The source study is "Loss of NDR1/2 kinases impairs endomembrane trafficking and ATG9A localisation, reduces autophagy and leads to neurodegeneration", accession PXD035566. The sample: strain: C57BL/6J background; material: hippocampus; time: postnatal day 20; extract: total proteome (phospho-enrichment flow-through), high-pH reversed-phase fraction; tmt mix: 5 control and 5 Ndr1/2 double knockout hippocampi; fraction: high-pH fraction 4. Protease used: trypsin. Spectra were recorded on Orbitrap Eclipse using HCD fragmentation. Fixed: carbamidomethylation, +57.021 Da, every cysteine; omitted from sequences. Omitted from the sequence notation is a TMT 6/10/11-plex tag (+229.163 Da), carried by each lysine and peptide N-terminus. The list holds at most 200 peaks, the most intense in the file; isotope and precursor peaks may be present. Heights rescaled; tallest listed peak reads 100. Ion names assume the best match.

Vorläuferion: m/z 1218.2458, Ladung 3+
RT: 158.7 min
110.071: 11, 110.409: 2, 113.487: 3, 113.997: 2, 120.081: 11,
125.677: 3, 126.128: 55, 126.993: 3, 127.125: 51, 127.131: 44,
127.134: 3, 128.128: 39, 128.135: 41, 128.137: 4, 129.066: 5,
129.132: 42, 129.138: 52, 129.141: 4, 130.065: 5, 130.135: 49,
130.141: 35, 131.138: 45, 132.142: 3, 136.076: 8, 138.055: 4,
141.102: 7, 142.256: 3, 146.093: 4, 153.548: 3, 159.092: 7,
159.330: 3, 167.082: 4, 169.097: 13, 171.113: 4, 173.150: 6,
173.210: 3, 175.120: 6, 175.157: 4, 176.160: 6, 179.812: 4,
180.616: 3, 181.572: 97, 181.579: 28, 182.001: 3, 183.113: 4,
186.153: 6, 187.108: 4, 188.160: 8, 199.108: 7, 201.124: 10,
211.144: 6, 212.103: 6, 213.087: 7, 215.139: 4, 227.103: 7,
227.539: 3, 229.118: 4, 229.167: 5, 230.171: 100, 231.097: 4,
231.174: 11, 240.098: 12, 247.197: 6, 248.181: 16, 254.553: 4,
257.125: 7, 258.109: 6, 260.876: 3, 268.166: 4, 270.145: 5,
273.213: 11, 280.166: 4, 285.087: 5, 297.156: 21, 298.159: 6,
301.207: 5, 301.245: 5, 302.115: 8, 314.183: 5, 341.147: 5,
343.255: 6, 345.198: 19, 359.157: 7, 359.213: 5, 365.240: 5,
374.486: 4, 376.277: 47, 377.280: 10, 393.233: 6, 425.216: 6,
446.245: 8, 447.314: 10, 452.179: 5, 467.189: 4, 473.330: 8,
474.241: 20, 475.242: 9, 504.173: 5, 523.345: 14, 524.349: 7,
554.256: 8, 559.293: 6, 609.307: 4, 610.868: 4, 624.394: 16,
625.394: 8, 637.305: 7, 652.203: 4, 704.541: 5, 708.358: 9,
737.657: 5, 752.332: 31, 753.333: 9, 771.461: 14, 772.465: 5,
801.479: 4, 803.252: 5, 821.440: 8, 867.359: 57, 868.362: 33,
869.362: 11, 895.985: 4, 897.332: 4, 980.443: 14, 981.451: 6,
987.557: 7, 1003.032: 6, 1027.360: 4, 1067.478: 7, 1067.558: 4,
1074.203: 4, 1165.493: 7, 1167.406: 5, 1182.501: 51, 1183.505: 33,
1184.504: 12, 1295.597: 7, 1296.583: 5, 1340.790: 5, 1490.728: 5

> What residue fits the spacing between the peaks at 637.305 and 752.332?
Here the gap is 115.027, a match for aspartate (D) with its residue mass of 115.027.

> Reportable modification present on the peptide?
No, none to report.

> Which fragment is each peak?
y1 +K 376.277
y2 +F 523.345
y3 +T 624.394
y4 +F 771.461
b1 +D 345.198
b2 +E 474.241
b3 +Y 637.305
b4 +D 752.332
b5 +D 867.359
b6 +L 980.443
b7 +S 1067.478
b8 +D 1182.501
b9 +L 1295.597
a2 446.245
a3 609.307
int. TPA 270.145
int. PAQ 297.156
int. QET-H2O 341.147
int. QET 359.157
int. PAQQ 425.216
int. SDWD 504.173
int. PAQQE 554.256
imm F 120.081
imm Y 136.076
imm W 159.092
tag ion 230.171
reporter ion 126.128
reporter ion 127.125
reporter ion 127.131
reporter ion 127.134
reporter ion 128.128
reporter ion 128.135
reporter ion 128.137
reporter ion 129.132
reporter ion 129.138
reporter ion 129.141
reporter ion 130.135
reporter ion 130.141
reporter ion 131.138
reporter ion isotope 132.142
tag ion isotope 231.174
int. PAQ isotope 298.159
y1 isotope 377.280
b2 isotope 475.242
y2 isotope 524.349
y3 isotope 625.394
b4 isotope 753.333
y4 isotope 772.465
b5 isotope 868.362
b5 2nd isotope 869.362
b6 isotope 981.451
b8 isotope 1183.505
b8 2nd isotope 1184.504

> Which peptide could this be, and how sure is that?
DEYDDLSDLTPAQQETLSDWDSQFTFK
Estimated probability: 99%

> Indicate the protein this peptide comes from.
Membrane-associated progesterone receptor component 1 (Pgrmc1, O55022), residues 137 to 163.

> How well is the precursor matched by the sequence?
m/z (calc) = 1218.2455; error = +0.3 ppm.